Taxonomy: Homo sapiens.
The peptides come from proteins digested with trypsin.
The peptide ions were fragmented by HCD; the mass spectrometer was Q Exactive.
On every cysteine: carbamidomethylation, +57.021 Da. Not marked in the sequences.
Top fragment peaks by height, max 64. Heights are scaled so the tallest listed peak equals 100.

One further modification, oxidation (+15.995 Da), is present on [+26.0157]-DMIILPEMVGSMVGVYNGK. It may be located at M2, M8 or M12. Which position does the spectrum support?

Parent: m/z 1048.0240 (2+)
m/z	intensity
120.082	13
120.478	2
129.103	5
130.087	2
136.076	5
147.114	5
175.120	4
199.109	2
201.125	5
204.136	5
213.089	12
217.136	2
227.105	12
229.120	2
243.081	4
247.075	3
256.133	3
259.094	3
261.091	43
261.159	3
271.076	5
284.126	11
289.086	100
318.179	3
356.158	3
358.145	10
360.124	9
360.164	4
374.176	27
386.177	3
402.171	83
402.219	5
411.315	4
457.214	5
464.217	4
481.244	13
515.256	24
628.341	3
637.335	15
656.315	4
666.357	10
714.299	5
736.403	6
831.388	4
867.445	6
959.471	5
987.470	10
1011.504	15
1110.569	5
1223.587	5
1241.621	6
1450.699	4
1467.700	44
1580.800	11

Site = M2; peptide = [+26.0157]-DM[+15.9949]IILPEMVGSMVGVYNGK. Supporting ion data: b2 at 289.086, b3 at 402.171 and y14 at 1467.700. Fit: M2, not M8. Looking at b2 at 289.086, b3 at 402.171 and y14 at 1467.700, the match is with M2, not with M12.

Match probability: 0.85
Fragment matches: 129.103 is y1-H2O; 130.087 is y1-NH3; 136.076 is imm Y; 147.114 is y1; 199.109 is int PE-CO; 204.136 is y2; 227.105 is int PE; 261.091 is a2; 271.076 is b2-H2O; 289.086 is b2; 318.179 is y3; 358.145 is int PEM; 360.164 is int EMV; 374.176 is a3; 402.171 is b3; 457.214 is int PEMV; 464.217 is y4-NH3; 481.244 is y4; 515.256 is b4; 628.341 is b5; 637.335 is y6; 736.403 is y7; 867.445 is y8; 1011.504 is y10; 1110.569 is y11; 1223.587 is y12-H2O; 1241.621 is y12; 1450.699 is y14-NH3; 1467.700 is y14; 1580.800 is y15